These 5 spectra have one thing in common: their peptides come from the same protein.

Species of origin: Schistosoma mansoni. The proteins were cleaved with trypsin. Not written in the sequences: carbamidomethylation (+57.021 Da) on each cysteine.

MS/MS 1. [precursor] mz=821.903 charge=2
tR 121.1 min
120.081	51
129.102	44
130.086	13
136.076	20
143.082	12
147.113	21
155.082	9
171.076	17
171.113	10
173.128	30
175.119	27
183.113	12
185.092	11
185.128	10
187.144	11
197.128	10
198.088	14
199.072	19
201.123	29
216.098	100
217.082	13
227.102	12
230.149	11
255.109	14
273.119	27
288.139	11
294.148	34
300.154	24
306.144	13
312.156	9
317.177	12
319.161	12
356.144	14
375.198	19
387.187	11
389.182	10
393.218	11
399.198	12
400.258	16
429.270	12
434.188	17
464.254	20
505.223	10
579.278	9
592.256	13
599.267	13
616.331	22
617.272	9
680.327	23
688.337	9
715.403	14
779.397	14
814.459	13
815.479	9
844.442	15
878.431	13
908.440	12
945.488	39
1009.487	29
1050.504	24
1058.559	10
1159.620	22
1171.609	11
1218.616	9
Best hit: NTGFTLTEVTDAVM(ox)K (near certain, 99%)
Peak labels:
- b2, 216.10
- immonium F, 120.08
- y1-H2O, 129.10
- y9-CH4SO, 945.49
- y2, 294.15
- y9, 1009.49
- b3, 273.12
- y6, 680.33
- y11-CH4SO, 1159.62
- y6-CH4SO, 616.33
- y1, 147.11
- y4, 464.25
- b2-NH3, 199.07
- y4-CH4SO, 400.26
- y8-CH4SO, 844.44
- b2-H2O, 198.09
- b3-H2O, 255.11
- y7, 779.40
- y7-CH4SO, 715.40
- int TGF, 306.14
- y1-NH3, 130.09
- y8, 908.44
- y3, 393.22
- int VTDA, 387.19
- y2-CH4SO, 230.15
- y5, 579.28

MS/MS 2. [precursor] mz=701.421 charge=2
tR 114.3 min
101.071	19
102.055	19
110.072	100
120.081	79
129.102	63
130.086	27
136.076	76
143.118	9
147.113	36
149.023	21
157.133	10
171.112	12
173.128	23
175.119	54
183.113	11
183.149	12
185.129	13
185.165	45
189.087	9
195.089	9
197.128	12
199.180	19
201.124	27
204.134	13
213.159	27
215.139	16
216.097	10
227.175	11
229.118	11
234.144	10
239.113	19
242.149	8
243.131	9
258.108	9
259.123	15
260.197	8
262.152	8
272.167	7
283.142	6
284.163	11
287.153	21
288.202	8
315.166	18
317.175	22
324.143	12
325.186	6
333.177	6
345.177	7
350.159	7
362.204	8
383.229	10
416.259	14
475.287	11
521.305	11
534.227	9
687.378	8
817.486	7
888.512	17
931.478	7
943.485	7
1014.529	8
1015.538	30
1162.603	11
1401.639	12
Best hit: VITSIAAASLLQSK (near certain, 99%)
Peak labels:
- y1-H2O, 129.10
- a2, 185.17
- y1, 147.11
- y1-NH3, 130.09
- b2, 213.16
- immonium Q, 101.07
- y9, 888.51
- y4, 475.29
- y2, 234.14
- b4-H2O, 383.23
- y3, 362.20
- y8, 817.49
- y3-NH3, 345.18

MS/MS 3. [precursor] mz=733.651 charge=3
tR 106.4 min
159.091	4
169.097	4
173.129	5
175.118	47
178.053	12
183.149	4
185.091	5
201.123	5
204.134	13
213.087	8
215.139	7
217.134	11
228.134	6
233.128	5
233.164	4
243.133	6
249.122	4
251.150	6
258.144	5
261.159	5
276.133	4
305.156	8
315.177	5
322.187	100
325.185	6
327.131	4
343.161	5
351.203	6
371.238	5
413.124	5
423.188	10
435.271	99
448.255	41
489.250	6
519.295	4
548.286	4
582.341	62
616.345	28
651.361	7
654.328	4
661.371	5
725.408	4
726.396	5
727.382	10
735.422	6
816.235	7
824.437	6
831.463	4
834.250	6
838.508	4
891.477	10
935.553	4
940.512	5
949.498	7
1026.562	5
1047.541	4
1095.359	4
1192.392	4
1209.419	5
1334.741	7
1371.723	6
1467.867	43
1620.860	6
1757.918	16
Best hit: CDHSSCSFNNVFQPAPFGK (near certain, 99%)
Peak labels:
- y4, 448.26
- y6, 616.35
- y2, 204.13
- y8, 891.48
- y7-NH3, 727.38
- b7-H2O, 816.24
- y3, 351.20
- b7, 834.25
- b3, 413.12
- b9, 1095.36
- y5, 519.30

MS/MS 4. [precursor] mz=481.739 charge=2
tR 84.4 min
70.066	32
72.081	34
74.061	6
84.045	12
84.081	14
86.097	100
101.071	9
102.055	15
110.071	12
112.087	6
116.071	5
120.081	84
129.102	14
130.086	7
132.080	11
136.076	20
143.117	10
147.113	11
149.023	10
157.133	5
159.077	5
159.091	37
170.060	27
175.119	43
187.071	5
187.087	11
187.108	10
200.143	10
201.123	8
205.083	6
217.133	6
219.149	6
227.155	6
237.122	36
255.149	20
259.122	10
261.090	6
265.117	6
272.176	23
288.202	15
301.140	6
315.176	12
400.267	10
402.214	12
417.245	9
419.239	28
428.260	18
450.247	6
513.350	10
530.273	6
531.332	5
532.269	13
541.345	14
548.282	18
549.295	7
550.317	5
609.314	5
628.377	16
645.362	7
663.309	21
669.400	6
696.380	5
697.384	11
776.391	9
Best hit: WIDEPFR (near certain, 99%)
Peak labels:
- immonium L/I, 86.10
- immonium F, 120.08
- y1, 175.12
- immonium W, 159.09
- immonium P, 70.07
- y3, 419.24
- a2, 272.18
- y5, 663.31
- y4, 548.28
- immonium E, 102.06
- y3-NH3, 402.21
- immonium E-H2O, 84.05
- y6, 776.39
- immonium R-NH3, 112.09
- y4-H2O, 530.27
Likely also present: RATVLAGELDELR (3+, m/z 481.60): y2 288.20, y3 417.25, b4 428.26, y4 532.27, b5 541.35, b7 669.40

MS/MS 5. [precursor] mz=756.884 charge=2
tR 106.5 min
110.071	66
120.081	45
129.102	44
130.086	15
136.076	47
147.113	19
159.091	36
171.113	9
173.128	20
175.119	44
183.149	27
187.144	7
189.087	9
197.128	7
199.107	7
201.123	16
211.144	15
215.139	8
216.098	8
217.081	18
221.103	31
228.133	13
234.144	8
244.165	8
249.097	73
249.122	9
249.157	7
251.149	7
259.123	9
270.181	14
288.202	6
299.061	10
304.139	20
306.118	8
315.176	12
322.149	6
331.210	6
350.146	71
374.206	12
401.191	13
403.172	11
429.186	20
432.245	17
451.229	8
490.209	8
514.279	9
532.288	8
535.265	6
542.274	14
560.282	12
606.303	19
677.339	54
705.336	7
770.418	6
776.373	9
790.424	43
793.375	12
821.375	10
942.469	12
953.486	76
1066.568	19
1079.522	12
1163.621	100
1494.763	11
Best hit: (pyro)-QHTPIYLAATAGMR (near certain, 99%)
Peak labels:
- y11, 1163.62
- y9, 953.49
- b2, 249.10
- b3, 350.15
- immonium H, 110.07
- y7, 677.34
- immonium Y, 136.08
- y1, 175.12
- y8, 790.42
- a2, 221.10
- int PI-CO, 183.15
- b4-H2O, 429.19
- y6, 606.30
- y10, 1066.57
- int PI, 211.14
- b5-H2O, 542.27
- b5, 560.28
- int PIY, 374.21
- int TP-CO, 171.11
- a5, 532.29
- int TP, 199.11
- b6-H2O, 705.34
- y5, 535.27
- a3, 322.15

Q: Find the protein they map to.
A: ATP-diphosphohydrolase 1 (ATPDase1, Q7YTA4).

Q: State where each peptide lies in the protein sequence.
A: WIDEPFR (91-97), QHTPIYLAATAGMR (145-158), VITSIAAASLLQSK (286-299), CDHSSCSFNNVFQPAPFGK (370-388), NTGFTLTEVTDAVMK (407-421).

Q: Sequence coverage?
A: 69 of 544 residues, which is 13%.